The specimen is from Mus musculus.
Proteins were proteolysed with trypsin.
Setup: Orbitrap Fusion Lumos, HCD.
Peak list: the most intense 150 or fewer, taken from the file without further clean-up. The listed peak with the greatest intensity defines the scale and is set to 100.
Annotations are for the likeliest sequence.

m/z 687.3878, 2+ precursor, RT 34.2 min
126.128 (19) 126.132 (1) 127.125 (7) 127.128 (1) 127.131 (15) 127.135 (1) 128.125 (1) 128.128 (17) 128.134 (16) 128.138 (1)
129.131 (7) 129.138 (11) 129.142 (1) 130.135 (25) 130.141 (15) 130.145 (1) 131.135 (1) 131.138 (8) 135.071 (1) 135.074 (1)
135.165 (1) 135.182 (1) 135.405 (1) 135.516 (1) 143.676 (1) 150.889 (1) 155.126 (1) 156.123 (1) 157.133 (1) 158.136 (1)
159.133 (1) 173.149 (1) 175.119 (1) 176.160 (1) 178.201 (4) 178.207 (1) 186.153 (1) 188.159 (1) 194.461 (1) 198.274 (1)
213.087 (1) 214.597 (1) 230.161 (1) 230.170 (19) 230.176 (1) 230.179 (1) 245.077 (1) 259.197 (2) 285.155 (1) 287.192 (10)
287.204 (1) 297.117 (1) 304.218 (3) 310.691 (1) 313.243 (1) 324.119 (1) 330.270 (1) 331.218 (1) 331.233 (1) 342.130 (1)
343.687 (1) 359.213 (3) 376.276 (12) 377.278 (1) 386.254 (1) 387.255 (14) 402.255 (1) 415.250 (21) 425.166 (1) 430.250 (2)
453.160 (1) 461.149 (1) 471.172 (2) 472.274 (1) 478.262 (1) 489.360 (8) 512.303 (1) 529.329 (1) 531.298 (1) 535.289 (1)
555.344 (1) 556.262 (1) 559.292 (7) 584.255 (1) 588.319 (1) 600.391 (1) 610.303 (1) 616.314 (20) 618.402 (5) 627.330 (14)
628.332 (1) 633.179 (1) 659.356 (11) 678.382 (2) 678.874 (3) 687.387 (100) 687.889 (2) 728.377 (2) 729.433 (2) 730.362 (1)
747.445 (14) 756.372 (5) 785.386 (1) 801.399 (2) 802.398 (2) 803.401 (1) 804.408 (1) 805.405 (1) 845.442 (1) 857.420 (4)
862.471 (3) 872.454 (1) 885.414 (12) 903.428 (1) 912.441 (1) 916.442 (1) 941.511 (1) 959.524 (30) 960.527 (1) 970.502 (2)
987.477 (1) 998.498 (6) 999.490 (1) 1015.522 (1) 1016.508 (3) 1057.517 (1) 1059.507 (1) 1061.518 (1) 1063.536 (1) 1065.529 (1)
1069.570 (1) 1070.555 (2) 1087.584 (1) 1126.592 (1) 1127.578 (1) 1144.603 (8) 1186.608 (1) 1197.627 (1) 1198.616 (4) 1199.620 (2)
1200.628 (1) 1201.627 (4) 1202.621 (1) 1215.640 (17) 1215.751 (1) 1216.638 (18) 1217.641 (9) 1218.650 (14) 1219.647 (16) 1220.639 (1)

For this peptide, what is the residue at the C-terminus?
Lysine, K.

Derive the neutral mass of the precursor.
(m/z − 1.00728) × 2 = 1372.761 Da.

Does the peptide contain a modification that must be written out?
Yes, it carries a TMT 6/10/11-plex tag on the N-terminus and a TMT 6/10/11-plex tag on K8.

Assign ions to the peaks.
y1 +K[+229.1629] = 376.28 | y2 +L = 489.36 | y3 +E = 618.40 | y4 +E = 747.45 | y5 +D = 862.47 | y6 +P = 959.52 | y7 +Q = 1087.58 | b1 +[+229.1629]-G = 287.19 | b2 +Q = 415.25 | b3 +P = 512.30 | b4 +D = 627.33 | b5 +E = 756.37 | b6 +E = 885.41 | b7 +L = 998.50 | y3-H2O = 600.39 | y4-H2O = 729.43 | y5-NH3 = 845.44 | y6-H2O = 941.51 | y7-H2O = 1069.57 | y7-NH3 = 1070.56 | y7-H2O²⁺ = 535.29 | b4-NH3 = 610.30 | a1 = 259.20 | a2 = 387.26 | a5 = 728.38 | a6 = 857.42 | a7 = 970.50 | precursor-H2O²⁺ = 678.38 | precursor-NH3²⁺ = 678.87 | precursor²⁺ = 687.39 | int. PD = 213.09 | int. DE = 245.08 | int. PDE-H2O = 324.12 | int. PDE = 342.13 | int. PDEE = 471.17 | int. PDEEL = 584.26 | tag ion = 230.17 | tag reporter = 126.13 | tag reporter = 126.13 | tag reporter = 127.13 | tag reporter = 127.13 | tag reporter = 127.13 | tag reporter = 127.14 | tag reporter = 128.13 | tag reporter = 128.13 | tag reporter = 128.13 | tag reporter = 128.14 | tag reporter = 129.13 | tag reporter = 129.14 | tag reporter = 129.14 | tag reporter = 130.14 | tag reporter = 130.14 | tag reporter = 130.15 | tag reporter = 131.14 | tag reporter = 131.14 | y1 iso1 = 377.28 | b4 iso1 = 628.33 | precursor²⁺ iso1 = 687.89 | y6 iso1 = 960.53

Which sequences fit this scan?
[+229.1629]-GQPDEELK[+229.1629]
Confidence: fairly confident

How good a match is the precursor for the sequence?
Against the calculated m/z of 687.3875, the error is +0.5 ppm.

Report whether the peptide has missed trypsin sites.
No missed cleavages.

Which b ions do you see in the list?
b1, b2, b3, b4, b5, b6 and b7.

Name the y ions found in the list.
y1, y2, y3, y4, y5, y6 and y7.